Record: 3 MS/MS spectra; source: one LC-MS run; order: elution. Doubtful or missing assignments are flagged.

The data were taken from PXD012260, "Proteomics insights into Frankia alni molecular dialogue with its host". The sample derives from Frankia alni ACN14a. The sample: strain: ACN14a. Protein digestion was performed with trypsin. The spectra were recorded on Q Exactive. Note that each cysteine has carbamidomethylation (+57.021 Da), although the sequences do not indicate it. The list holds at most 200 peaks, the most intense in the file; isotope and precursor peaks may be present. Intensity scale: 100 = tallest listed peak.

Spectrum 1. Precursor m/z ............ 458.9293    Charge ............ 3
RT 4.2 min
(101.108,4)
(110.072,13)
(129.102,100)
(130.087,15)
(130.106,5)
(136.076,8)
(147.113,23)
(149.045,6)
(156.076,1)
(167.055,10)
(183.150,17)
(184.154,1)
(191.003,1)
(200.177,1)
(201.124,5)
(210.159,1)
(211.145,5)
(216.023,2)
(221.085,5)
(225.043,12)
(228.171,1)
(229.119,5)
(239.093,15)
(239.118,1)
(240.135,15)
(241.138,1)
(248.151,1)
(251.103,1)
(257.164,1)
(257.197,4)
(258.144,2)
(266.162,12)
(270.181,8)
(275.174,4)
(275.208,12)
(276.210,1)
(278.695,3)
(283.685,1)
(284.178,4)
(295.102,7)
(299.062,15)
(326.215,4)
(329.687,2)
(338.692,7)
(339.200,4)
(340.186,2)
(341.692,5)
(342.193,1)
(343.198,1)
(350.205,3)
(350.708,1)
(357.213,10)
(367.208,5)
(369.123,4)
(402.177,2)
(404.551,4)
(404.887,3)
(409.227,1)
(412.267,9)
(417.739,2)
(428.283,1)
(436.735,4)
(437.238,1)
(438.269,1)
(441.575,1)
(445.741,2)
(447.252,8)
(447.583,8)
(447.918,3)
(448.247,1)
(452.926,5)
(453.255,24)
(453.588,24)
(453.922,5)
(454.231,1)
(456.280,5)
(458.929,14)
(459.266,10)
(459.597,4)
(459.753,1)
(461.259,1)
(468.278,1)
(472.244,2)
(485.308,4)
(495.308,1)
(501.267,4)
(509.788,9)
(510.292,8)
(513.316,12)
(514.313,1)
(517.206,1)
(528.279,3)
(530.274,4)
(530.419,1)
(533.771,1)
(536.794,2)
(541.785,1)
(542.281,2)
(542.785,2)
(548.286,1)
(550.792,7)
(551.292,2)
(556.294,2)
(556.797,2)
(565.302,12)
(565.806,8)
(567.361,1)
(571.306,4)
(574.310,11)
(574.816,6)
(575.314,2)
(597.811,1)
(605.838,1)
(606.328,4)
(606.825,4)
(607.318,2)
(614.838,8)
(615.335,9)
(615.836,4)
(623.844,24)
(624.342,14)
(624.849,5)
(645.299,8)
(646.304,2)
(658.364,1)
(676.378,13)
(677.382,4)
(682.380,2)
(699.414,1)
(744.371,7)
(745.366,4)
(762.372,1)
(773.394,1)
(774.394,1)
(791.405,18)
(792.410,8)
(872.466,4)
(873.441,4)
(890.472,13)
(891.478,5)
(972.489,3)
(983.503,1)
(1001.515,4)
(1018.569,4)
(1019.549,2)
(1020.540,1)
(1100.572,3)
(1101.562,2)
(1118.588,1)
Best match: no peptide assigned
Precursor neutral mass: 1373.766 Da

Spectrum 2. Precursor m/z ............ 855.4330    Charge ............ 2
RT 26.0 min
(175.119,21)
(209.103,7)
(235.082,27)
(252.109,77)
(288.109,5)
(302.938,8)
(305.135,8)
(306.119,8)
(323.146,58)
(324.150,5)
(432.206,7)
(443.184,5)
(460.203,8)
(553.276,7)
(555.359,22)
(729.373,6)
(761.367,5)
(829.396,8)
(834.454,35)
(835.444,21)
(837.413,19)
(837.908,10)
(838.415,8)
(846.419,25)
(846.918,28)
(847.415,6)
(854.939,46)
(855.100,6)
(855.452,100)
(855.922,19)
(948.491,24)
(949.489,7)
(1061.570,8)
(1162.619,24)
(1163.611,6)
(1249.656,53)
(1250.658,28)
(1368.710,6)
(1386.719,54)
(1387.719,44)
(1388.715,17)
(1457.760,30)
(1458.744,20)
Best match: NHAHSTLNPLASYQR as its M+1 isotope
Probability: 99%
Organism: Frankia alni | Precursor neutral mass: 1708.851 Da (M+1 peak)
Assignments: 175.119 y1 | 553.276 y4 | 834.454 y7 | 948.491 y8 | 1061.570 y9 | 1162.619 y10 | 1249.656 y11 | 1386.719 y12 | 1457.760 y13 | 729.373 y13++ | 252.109 b2 | 323.146 b3 | 460.203 b4 | 761.367 b7 | 1368.710 y12-H2O | 235.082 b2-NH3 | 305.135 b3-H2O | 306.119 b3-NH3 | 443.184 b4-NH3 | 846.419 precursor-NH3++ | 209.103 internal-HA | 324.150 b3 M+1 | 846.918 precursor-NH3++ M+1 | 847.415 precursor-NH3++ M+2 | 949.489 y8 M+1 | 1250.658 y11 M+1 | 1387.719 y12 M+1 | 1388.715 y12 M+2

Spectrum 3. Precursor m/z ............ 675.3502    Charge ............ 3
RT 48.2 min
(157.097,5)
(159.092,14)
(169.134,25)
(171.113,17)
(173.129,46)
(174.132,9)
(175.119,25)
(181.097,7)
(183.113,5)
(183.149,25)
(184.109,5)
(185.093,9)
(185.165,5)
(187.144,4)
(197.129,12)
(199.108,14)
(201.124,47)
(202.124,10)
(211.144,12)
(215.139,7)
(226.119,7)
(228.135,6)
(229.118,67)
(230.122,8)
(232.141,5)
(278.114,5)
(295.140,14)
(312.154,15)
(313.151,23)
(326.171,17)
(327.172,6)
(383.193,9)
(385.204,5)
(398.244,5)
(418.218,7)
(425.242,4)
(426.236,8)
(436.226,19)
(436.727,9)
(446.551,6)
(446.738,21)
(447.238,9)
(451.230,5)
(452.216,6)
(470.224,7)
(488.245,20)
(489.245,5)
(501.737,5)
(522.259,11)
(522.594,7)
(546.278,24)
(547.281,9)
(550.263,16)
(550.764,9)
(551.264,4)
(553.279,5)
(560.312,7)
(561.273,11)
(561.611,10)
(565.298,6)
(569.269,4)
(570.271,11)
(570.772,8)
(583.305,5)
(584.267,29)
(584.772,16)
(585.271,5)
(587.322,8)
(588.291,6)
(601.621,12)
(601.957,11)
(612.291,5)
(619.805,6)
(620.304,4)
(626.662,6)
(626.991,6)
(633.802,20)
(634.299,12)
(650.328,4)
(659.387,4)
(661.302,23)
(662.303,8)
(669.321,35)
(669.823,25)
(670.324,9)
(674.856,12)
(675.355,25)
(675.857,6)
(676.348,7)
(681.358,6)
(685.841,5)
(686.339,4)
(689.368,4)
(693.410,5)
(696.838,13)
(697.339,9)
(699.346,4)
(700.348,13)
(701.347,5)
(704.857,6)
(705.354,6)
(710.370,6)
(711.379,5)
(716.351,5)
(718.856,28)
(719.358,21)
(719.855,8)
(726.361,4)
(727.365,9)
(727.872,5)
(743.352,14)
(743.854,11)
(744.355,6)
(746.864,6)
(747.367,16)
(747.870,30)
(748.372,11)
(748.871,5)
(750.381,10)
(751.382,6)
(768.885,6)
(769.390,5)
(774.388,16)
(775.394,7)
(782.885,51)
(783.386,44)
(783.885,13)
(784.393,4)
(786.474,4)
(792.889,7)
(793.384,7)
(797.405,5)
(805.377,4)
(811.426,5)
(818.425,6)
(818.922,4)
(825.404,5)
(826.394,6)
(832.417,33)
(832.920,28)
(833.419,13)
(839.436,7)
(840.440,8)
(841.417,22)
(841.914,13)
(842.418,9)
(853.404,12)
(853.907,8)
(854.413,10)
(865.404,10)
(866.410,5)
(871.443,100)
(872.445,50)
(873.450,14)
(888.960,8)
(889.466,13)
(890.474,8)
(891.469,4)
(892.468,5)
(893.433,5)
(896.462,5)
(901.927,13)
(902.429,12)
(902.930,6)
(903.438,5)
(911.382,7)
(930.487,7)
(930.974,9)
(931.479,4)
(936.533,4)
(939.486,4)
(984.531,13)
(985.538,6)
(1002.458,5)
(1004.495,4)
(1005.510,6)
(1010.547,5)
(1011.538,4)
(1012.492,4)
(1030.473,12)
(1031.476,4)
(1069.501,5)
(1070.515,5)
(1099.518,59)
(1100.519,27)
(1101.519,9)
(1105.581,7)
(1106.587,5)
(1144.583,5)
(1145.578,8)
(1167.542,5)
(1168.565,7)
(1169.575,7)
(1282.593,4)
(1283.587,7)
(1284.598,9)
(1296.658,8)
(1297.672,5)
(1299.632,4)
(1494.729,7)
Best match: VELPVDASLPHDYVPSER as its M+1 isotope
Probability: 90%
Organism: Frankia alni | Precursor neutral mass: 2023.029 Da (M+1 peak)
Assignments: 175.119 y1 | 488.245 y4 | 587.322 y5 | 750.381 y6 | 865.404 y7 | 1002.458 y8 | 501.737 y8++ | 1099.518 y9 | 550.263 y9++ | 1299.632 y11 | 650.328 y11++ | 685.841 y12++ | 743.352 y13++ | 792.889 y14++ | 841.417 y15++ | 229.118 b2 | 811.426 b8 | 718.856 b13++ | 1282.593 y11-NH3 | 832.417 y15-H2O++ | 888.960 y16-H2O++ | 201.124 a2 | 312.154 internal-PVD | 383.193 internal-PVDA | 425.242 internal-LPVD | 470.224 internal-PVDAS | 583.305 internal-PVDASL | 230.122 b2 M+1 | 489.245 y4 M+1 | 550.764 y9++ M+1 | 551.264 y9++ M+2 | 686.339 y12++ M+1 | 719.358 b13++ M+1 | 719.855 b13++ M+2 | 743.854 y13++ M+1 | 744.355 y13++ M+2 | 751.382 y6 M+1 | 832.920 y15-H2O++ M+1 | 833.419 y15-H2O++ M+2 | 841.914 y15++ M+1 | 842.418 y15++ M+2 | 866.410 y7 M+1 | 889.466 y16-H2O++ M+1 | 1100.519 y9 M+1 | 1101.519 y9 M+2 | 1283.587 y11-NH3 M+1 | 1284.598 y11-NH3 M+2